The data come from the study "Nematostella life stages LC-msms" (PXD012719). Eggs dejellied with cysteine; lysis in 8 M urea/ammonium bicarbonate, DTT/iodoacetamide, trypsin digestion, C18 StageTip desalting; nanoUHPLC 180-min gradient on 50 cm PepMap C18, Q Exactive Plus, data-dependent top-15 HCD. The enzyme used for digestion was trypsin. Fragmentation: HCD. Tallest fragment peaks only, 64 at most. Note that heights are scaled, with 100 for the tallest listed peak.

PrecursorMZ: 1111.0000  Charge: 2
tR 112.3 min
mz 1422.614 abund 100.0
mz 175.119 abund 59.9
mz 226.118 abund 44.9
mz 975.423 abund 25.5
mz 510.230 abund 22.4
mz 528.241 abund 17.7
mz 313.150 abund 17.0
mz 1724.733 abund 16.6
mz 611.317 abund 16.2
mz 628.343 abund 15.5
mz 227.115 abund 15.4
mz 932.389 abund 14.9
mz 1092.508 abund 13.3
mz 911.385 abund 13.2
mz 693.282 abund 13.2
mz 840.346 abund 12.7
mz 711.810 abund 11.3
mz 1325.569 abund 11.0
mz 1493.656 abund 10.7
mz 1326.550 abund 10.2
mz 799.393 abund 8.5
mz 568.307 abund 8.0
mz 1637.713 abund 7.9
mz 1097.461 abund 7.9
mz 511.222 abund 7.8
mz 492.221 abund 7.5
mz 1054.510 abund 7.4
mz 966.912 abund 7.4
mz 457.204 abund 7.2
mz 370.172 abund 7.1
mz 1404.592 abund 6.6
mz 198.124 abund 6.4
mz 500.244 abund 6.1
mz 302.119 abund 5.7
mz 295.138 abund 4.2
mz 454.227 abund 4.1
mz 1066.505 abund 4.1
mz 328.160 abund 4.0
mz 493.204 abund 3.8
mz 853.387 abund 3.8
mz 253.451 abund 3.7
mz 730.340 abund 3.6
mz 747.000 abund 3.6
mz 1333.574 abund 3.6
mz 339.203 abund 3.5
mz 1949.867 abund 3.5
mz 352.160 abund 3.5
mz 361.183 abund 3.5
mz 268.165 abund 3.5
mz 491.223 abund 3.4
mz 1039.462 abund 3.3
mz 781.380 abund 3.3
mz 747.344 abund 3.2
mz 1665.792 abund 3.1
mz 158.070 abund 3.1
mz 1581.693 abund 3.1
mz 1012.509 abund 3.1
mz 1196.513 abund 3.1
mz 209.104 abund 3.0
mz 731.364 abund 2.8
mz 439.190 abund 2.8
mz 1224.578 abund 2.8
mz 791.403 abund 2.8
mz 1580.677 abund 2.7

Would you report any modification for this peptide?
Nope.

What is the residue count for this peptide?
Length: 21 residues.

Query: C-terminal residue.
A (alanine).

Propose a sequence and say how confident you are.
SAIPQSGSAPPMWAFSDYTHA
Match confidence: confident

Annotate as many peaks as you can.
| m/z | ion |
|---|---|
| 1422.61 | y12 |
| 226.12 | int PQ |
| 975.42 | y18²⁺ |
| 528.24 | int PQSGSA |
| 313.15 | int PQS |
| 1724.73 | y16 |
| 227.12 | y2 |
| 911.39 | y8 |
| 693.28 | y6 |
| 840.35 | y7 |
| 711.81 | y12²⁺ |
| 1325.57 | y11 |
| 1493.66 | y13 |
| 799.39 | b9 |
| 1637.71 | y15 |
| 1097.46 | y9 |
| 492.22 | int WAFS |
| 966.91 | y18-NH3²⁺ |
| 457.20 | int PQSGS |
| 370.17 | int PQSG |
| 1404.59 | y12-H2O |
| 198.12 | int PQ-CO |
| 295.14 | int PQS-H2O |
| 328.16 | y3 |
| 730.34 | int PPMWAF |
| 339.20 | int IPQ |
| 1949.87 | y18 |
| 491.22 | y4 |
| 781.38 | b9-H2O |
| 1581.69 | y14 13C |
| 209.10 | y2-H2O |
| 1580.68 | y14 |

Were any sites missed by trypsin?
None were missed.